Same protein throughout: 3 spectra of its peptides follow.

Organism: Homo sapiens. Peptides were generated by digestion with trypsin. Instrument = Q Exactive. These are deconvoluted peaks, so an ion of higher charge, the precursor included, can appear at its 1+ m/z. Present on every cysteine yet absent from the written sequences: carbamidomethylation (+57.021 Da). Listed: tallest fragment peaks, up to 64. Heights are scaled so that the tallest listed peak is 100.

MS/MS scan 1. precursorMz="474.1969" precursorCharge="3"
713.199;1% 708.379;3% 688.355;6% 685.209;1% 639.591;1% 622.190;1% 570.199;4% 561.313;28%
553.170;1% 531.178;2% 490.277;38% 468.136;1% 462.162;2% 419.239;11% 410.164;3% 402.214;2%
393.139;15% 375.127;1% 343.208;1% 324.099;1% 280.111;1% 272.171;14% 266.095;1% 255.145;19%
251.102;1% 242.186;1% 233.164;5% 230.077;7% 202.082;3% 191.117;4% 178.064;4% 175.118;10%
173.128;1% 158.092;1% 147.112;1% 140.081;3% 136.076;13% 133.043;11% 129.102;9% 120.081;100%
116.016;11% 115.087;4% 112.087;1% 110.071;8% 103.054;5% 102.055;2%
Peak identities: 112.087 -> immonium R-NH3; 120.081 -> immonium F; 133.043 -> immonium C(cam); 136.076 -> immonium Y; 158.092 -> y1-NH3; 175.118 -> y1; 202.082 -> a2; 230.077 -> b2; 255.145 -> y2-NH3; 272.171 -> y2; 324.099 -> int(YC); 375.127 -> b3-H2O; 393.139 -> b3; 402.214 -> y3-NH3; 419.239 -> y3; 468.136 -> int(CCF); 490.277 -> y4; 553.170 -> b4; 561.313 -> y5; 685.209 -> a5; 708.379 -> y6; 713.199 -> b5
Sequence: NDYCCFAAFPR
How sure: near certain, 99%
Other candidates: none

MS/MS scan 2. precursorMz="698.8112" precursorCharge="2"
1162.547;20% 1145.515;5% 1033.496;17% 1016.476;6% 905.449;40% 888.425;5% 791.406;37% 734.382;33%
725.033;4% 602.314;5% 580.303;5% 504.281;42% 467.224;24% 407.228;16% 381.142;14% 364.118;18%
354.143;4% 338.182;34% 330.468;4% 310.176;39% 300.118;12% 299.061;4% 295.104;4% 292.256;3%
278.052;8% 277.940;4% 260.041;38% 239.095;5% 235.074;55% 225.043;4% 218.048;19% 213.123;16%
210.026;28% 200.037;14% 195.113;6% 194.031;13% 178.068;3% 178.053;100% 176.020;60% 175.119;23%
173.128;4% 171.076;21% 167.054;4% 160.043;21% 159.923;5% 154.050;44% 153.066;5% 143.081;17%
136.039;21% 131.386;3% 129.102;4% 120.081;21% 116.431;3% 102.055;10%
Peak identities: 102.055 -> immonium E; 171.076 -> b2-CH4SO; 175.119 -> y1; 235.074 -> b2; 300.118 -> b3-CH4SO; 338.182 -> y2; 364.118 -> b3; 467.224 -> y3; 580.303 -> y4; 734.382 -> y6; 791.406 -> y7; 888.425 -> y8-NH3; 905.449 -> y8; 1016.476 -> y9-NH3; 1033.496 -> y9; 1145.515 -> y10-NH3; 1162.547 -> y10
Sequence: SM(ox)EQNGPGLEYR
How sure: near certain, 99%
Other candidates: none

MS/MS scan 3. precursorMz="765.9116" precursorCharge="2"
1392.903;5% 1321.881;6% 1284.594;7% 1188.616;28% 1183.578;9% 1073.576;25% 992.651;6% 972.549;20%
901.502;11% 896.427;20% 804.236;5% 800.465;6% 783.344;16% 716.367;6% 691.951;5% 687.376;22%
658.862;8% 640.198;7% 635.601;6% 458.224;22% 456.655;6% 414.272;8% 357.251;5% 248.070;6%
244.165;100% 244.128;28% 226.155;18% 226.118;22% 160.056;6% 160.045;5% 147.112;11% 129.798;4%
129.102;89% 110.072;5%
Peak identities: 129.102 -> y1-H2O; 147.112 -> y1; 226.155 -> y2-H2O; 244.128 -> int(DK); 244.165 -> y2; 357.251 -> y3; 414.272 -> y4; 458.224 -> b4; 658.862 -> y12(2+); 687.376 -> y6; 716.367 -> y13(2+); 800.465 -> y7; 901.502 -> y8; 972.549 -> y9; 1188.616 -> y11
Sequence: VDKDTATLSWGLPK
How sure: near certain, 99%
Other candidates: none

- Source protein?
  Neural cell adhesion molecule L1-like protein (CHL1, O00533).

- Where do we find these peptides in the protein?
  NDYCCFAAFPR (200-210), SMEQNGPGLEYR (737-748), VDKDTATLSWGLPK (927-940).

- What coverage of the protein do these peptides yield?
  The protein has 1208 residues and they cover 37 of them (3%).